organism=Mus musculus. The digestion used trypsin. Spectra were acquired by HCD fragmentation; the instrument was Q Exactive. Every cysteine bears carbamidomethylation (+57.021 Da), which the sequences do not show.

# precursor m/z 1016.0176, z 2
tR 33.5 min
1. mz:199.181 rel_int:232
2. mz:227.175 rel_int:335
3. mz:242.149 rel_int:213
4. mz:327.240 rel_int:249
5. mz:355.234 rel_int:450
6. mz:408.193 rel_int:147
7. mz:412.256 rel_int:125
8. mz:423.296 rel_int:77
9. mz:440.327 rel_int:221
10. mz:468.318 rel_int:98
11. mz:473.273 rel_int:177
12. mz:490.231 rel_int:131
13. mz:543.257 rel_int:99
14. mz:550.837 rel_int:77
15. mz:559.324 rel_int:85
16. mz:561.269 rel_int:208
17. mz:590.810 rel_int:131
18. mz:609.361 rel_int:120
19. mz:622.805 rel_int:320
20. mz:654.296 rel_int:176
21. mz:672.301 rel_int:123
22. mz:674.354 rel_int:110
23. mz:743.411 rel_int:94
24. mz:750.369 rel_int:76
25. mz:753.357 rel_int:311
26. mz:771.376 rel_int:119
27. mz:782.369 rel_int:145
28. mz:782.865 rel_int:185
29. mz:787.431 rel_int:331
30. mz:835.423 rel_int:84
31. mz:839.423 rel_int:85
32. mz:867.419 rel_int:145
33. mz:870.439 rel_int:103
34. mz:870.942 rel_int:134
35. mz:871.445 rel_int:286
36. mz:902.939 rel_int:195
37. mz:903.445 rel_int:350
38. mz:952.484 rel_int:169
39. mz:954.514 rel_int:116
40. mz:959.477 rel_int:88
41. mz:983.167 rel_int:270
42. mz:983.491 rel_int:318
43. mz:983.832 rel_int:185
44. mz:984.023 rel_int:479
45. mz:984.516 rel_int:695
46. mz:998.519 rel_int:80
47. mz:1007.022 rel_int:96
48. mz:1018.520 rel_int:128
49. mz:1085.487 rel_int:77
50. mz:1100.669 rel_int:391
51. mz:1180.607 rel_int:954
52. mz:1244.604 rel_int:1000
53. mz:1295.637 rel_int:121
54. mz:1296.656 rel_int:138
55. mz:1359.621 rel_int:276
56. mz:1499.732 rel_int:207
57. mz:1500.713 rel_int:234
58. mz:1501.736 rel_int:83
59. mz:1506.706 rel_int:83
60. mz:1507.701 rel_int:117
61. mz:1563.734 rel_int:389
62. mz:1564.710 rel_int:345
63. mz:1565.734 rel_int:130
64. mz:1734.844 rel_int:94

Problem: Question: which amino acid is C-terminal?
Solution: That is lysine (K).

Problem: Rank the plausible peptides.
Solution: ILAGLGFDPEM[Oxidation]QNRPTQK (99%)

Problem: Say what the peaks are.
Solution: y4 (473.273), y6 (743.411), y8 (1018.520), y10 (1244.604), y10(2+) (622.805), y11 (1359.621), y12 (1506.706), y13 (1563.734), y13(2+) (782.369), y15(2+) (867.419), y16(2+) (902.939), y17(2+) (959.477), b2 (227.175), b4 (355.234), b5 (468.318), b8 (787.431), y8-CH4SO (954.514), y10-CH4SO (1180.607), y10-CH4SO(2+) (590.810), y11-CH4SO (1295.637), y13-CH4SO (1499.732), y13-CH4SO(2+) (750.369), y15-CH4SO(2+) (835.423), y16-CH4SO(2+) (870.942), b14-NH3(2+) (771.376), b16-NH3(2+) (870.439), a2 (199.181), a4 (327.240), parent-CH4SO(2+) (984.023), parent-H2O(2+) (1007.022), internal LAG (242.149), y13(2+) 13C (782.865), y16(2+) 13C (903.445), y12 13C (1507.701)

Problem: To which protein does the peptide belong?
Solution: ATP-binding cassette sub-family F member 1 (Abcf1, Q6P542), residues 426 to 443.

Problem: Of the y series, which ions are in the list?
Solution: y4, y6, y8, y10, y11, y12, y13, y15, y16 and y17.

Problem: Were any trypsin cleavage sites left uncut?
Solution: No, none.